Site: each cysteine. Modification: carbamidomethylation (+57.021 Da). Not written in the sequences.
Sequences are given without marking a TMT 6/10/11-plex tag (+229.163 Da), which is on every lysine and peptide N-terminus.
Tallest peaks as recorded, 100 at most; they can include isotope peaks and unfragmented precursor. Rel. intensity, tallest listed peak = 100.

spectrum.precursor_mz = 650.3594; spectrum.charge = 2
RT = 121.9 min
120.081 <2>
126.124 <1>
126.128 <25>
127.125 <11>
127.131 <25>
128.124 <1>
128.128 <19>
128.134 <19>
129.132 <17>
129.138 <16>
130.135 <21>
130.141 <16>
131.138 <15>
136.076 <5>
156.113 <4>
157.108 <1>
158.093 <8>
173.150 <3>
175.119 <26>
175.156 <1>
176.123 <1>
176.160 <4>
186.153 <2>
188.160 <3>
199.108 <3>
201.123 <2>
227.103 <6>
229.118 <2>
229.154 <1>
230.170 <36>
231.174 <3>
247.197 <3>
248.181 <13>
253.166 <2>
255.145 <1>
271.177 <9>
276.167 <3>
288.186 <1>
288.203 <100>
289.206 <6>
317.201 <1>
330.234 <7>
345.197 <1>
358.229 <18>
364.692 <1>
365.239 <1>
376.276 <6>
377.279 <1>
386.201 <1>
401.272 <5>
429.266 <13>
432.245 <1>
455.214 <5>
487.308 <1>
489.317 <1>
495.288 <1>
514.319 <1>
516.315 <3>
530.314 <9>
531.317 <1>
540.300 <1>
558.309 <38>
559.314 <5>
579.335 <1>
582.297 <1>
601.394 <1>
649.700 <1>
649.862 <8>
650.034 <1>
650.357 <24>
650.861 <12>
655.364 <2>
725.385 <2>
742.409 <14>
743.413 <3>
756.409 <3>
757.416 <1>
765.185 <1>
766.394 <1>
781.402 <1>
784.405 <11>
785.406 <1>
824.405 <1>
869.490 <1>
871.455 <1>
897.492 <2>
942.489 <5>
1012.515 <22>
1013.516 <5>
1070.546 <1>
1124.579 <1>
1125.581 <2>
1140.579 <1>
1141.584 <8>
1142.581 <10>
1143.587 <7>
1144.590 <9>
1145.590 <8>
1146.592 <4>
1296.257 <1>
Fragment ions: y1 +R at 175.119; y2 +L at 288.203; y4 +LD at 516.315; y6 +PE at 742.409; y7 +E at 871.455; y8 +A at 942.489; b1 +Q at 358.229; b2 +A at 429.266; b3 +E at 558.309; b4 +P at 655.364; b5 +E at 784.405; b6 +L at 897.492; b7 +D at 1012.515; y1-H2O at 157.108; y1-NH3 at 158.093; y2-NH3 at 271.177; y3-NH3 at 386.201; y6-NH3 at 725.385; b3-H2O at 540.300; b5-H2O at 766.394; a1 at 330.234; a2 at 401.272; a3 at 530.314; a5 at 756.409; a6 at 869.490; precursor 2+ at 650.357; EP-CO internal at 199.108; LD-CO internal at 201.123; EP internal at 227.103; LD internal at 229.118; PELD internal at 455.214; whole tag at 230.170; reporter ion at 126.124; reporter ion at 126.128; reporter ion at 127.125; reporter ion at 127.131; reporter ion at 128.124; reporter ion at 128.128; reporter ion at 128.134; reporter ion at 129.132; reporter ion at 129.138; reporter ion at 130.135; reporter ion at 130.141; reporter ion at 131.138; y1 13C at 176.123; whole tag 13C at 231.174; y2 13C at 289.206; a3 13C at 531.317; b3 13C at 559.314; precursor 2+ 13C at 650.861; y6 13C at 743.413; a5 13C at 757.416; b5 13C at 785.406; b7 13C at 1013.516
Rank 1: QAEPELDLR
Confidence in the match: secure, 99%
PTMs: only the fixed ones
Theoretical neutral mass: 1298.7033 Da
Matched intensity: 82%
Bonds covered: 8 of 8
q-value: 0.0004
Organism: Homo sapiens
Precursor neutral mass: 1298.704 Da
Order not fixed by the main ion series: none

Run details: Organism(s): Homo sapiens. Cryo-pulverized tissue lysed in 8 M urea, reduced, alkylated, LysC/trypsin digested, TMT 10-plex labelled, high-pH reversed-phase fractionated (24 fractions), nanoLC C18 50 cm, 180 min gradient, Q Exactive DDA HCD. Experimental condition: material: lung tissue; clinical group: never-smoker lung adenocarcinoma without EGFR or ALK alteration; extract: tryptic peptides, high-pH reversed-phase fraction, global proteome; fraction: 8. The protease used was trypsin. Run on Q Exactive, fragmented with HCD.